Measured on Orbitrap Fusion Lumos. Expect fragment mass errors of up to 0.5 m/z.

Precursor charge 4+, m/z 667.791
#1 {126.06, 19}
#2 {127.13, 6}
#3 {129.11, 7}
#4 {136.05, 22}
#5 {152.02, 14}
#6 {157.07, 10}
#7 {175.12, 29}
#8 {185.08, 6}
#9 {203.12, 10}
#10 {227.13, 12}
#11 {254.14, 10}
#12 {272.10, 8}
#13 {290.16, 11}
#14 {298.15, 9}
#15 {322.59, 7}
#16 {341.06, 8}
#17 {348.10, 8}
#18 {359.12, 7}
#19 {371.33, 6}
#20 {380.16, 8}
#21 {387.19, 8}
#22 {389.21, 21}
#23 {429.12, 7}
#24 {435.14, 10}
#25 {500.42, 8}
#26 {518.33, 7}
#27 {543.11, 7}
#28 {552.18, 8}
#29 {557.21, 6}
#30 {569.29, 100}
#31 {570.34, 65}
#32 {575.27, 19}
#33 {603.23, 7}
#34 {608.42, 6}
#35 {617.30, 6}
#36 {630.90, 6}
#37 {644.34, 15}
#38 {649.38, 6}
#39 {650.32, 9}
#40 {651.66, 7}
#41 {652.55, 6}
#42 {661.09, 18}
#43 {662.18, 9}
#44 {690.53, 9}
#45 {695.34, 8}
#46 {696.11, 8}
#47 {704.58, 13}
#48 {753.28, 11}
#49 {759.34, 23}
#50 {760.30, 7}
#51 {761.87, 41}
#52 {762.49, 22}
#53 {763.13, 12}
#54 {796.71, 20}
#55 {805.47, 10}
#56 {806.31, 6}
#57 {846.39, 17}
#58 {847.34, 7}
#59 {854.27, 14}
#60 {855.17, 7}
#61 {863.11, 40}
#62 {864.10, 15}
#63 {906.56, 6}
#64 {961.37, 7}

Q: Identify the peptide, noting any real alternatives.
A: {"RPKPERPPSTSSSDSDSDS(+79.97)GEVDR": "highly likely, 90%"}

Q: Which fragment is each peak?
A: a1 129.11, y1-18 157.07, y1 175.12, b2 254.14, y2-18 272.10, y2 290.16, y6-98(2+) 322.59, y7-98(2+) 380.16, y3 389.21, y7(2+) 429.12, y4 518.33, y5-18 557.21, y5 575.27, b5 608.42, b11(2+) 617.30, y6-98 644.34, b12(2+) 661.09, b13(2+) 704.58, y7-98 759.34, y7-98 13C 760.30, y14(2+) or b14(2+) 761.87, y21(3+) or y15-98(2+) 763.13, b15(2+) 805.47, y8-98 846.39, y8-98 13C 847.34, b16(2+) 863.11, b17(2+) 906.56, y9-98 961.37